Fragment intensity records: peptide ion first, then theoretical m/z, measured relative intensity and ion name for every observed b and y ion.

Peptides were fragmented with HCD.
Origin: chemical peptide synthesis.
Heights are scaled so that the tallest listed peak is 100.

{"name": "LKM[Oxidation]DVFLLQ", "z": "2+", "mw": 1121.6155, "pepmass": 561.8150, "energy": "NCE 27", "msms": [[147.076, 100.0, "y1"], [242.186, 3.0, "b2"], [260.160, 48.0, "y2"], [373.245, 5.0, "y3"], [375.696, 2.0, "b6(2+)"], [432.238, 6.0, "b7(2+)"], [488.780, 3.0, "b8(2+)"], [504.249, 3.0, "b4"], [520.313, 8.0, "y4"], [603.317, 14.0, "b5"], [750.385, 18.0, "b6"], [863.470, 48.0, "b7"], [976.554, 42.0, "b8"], [1009.539, 2.0, "y8"]]}

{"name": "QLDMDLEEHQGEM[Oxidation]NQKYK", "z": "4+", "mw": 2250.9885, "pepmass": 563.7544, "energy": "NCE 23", "msms": [[242.150, 7.1, "b2"], [469.882, 10.7, "y11(3+)"], [507.240, 7.1, "y8(2+)"], [512.896, 17.9, "y12(3+)"], [550.591, 53.6, "y13(3+)"], [588.933, 100.0, "y14(3+)"], [632.614, 39.3, "y15(3+)"], [639.798, 3.6, "y10(2+)"], [670.956, 71.4, "y16(3+)"], [704.320, 10.7, "y11(2+)"], [708.651, 7.1, "y17(3+)"], [768.841, 10.7, "y12(2+)"], [825.383, 7.1, "y13(2+)"], [882.896, 17.9, "y14(2+)"]]}

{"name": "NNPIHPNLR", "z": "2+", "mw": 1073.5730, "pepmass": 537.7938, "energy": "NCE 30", "msms": [[175.119, 17.7, "y1"], [229.093, 28.2, "b2"], [288.203, 2.4, "y2"], [318.682, 34.1, "y5(2+)"], [326.146, 17.7, "b3"], [375.224, 4.7, "y6(2+)"], [402.246, 2.4, "y3"], [423.751, 100.0, "y7(2+)"], [439.230, 7.1, "b4"], [480.772, 16.5, "y8(2+)"], [499.299, 82.4, "y4"], [576.289, 8.2, "b5"], [636.358, 65.9, "y5"], [749.442, 12.9, "y6"], [846.494, 75.3, "y7"]]}

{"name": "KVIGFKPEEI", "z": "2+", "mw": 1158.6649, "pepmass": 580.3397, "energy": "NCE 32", "msms": [[132.102, 12.2, "y1"], [228.171, 22.0, "b2"], [261.145, 4.9, "y2"], [341.255, 17.1, "b3"], [398.276, 2.4, "b4"], [487.240, 78.1, "y4"], [514.792, 4.9, "b9(2+)"], [545.345, 17.1, "b5"], [615.335, 24.4, "y5"], [673.440, 12.2, "b6"], [762.403, 7.3, "y6"], [819.425, 56.1, "y7"], [899.535, 12.2, "b8"], [932.509, 100.0, "y8"], [1028.578, 7.3, "b9"], [1031.577, 26.8, "y9"]]}

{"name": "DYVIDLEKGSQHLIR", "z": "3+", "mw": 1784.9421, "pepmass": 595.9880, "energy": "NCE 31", "msms": [[175.119, 11.0, "y1"], [279.098, 73.0, "b2"], [288.203, 6.0, "y2"], [378.166, 24.0, "b3"], [401.287, 6.0, "y3"], [405.733, 2.0, "y7(2+)"], [469.780, 19.0, "y8(2+)"], [491.250, 1.0, "b4"], [534.301, 11.0, "y9(2+)"], [538.346, 7.0, "y4"], [590.844, 26.0, "y10(2+)"], [648.357, 75.0, "y11(2+)"], [666.405, 4.0, "y5"], [704.899, 100.0, "y12(2+)"], [753.437, 6.0, "y6"], [754.433, 60.0, "y13(2+)"], [810.458, 38.0, "y7"], [938.553, 13.0, "y8"], [1067.596, 7.0, "y9"]]}

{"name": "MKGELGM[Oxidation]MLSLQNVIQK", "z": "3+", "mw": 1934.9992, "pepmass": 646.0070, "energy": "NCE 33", "msms": [[147.113, 23.0, "y1"], [244.166, 2.0, "y4(2+)"], [260.143, 7.0, "b2"], [275.171, 22.0, "y2"], [382.177, 18.0, "b7(2+)"], [388.255, 39.0, "y3"], [446.207, 7.0, "b4"], [487.324, 12.0, "y4"], [547.756, 2.0, "b10(2+)"], [559.291, 13.0, "b5"], [601.367, 35.0, "y5"], [616.312, 16.0, "b6"], [725.349, 2.0, "b13(2+)"], [729.425, 44.0, "y6"], [763.348, 45.0, "b7"], [842.509, 32.0, "y7"], [894.388, 45.0, "b8"], [929.541, 100.0, "y8"], [1007.472, 7.0, "b9"], [1042.625, 14.0, "y9"], [1094.504, 9.0, "b10"], [1173.666, 6.0, "y10"]]}

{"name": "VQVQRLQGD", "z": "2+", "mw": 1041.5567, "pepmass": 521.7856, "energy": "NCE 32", "msms": [[134.045, 5.0, "y1"], [191.066, 9.0, "y2"], [228.134, 71.0, "b2"], [306.185, 2.0, "b5(2+)"], [319.125, 3.0, "y3"], [327.203, 7.0, "b3"], [362.727, 1.0, "b6(2+)"], [408.222, 2.0, "y7(2+)"], [426.756, 4.0, "b7(2+)"], [432.209, 1.0, "y4"], [472.251, 4.0, "y8(2+)"], [588.310, 12.0, "y5"], [611.362, 7.0, "b5"], [716.369, 29.0, "y6"], [724.446, 6.0, "b6"], [815.437, 100.0, "y7"], [852.505, 5.0, "b7"], [943.496, 7.0, "y8"]]}

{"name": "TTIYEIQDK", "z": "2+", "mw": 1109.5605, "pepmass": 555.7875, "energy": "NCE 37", "msms": [[147.113, 15.0, "y1"], [203.103, 72.0, "b2"], [262.140, 47.0, "y2"], [316.187, 3.0, "b3"], [390.198, 57.0, "y3"], [398.198, 1.0, "y6(2+)"], [479.250, 1.0, "b4"], [503.282, 70.0, "y4"], [632.325, 49.0, "y5"], [795.388, 100.0, "y6"], [908.472, 32.0, "y7"], [1009.520, 3.0, "y8"]]}

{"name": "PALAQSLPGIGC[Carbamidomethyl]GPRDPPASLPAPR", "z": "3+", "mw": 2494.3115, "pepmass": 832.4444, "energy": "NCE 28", "msms": [[169.097, 36.0, "b2"], [282.181, 34.0, "b3"], [353.218, 19.0, "b4"], [440.262, 3.0, "y4"], [481.277, 11.0, "b5"], [568.309, 6.0, "b6"], [665.865, 1.0, "y13(2+)"], [681.393, 5.0, "b7"], [774.391, 6.0, "y15(2+)"], [795.906, 2.0, "b16(2+)"], [830.933, 1.0, "y16(2+)"], [859.444, 4.0, "y17(2+)"], [905.520, 41.0, "y9"], [907.970, 100.0, "y18(2+)"], [964.512, 15.0, "y19(2+)"], [1008.028, 33.0, "y20(2+)"], [1072.057, 21.0, "y21(2+)"], [1107.576, 23.0, "y22(2+)"], [1164.118, 8.0, "y23(2+)"], [1165.603, 2.0, "b12"], [1199.637, 2.0, "y24(2+)"]]}

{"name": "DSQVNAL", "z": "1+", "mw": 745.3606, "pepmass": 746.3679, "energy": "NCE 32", "msms": [[203.066, 16.0, "b2"], [203.139, 7.0, "y2"], [317.182, 13.0, "y3"], [331.125, 100.0, "b3"], [416.250, 5.0, "y4"], [430.193, 39.0, "b4"], [544.236, 6.0, "b5"], [615.273, 37.0, "b6"]]}

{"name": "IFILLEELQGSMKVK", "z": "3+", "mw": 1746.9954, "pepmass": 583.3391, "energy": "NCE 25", "msms": [[147.113, 2.0, "y1"], [246.181, 1.0, "y2"], [261.160, 29.0, "b2"], [374.244, 7.0, "b3"], [445.760, 1.0, "y8(2+)"], [487.328, 2.0, "b4"], [510.281, 1.0, "y9(2+)"], [574.803, 7.0, "y10(2+)"], [631.345, 19.0, "y11(2+)"], [649.370, 6.0, "y6"], [687.887, 37.0, "y12(2+)"], [744.429, 100.0, "y13(2+)"], [777.429, 4.0, "y7"], [817.963, 38.0, "y14(2+)"], [858.497, 2.0, "b7"], [890.513, 2.0, "y8"], [1019.555, 2.0, "y9"], [1148.598, 2.0, "y10"], [1261.682, 1.0, "y11"]]}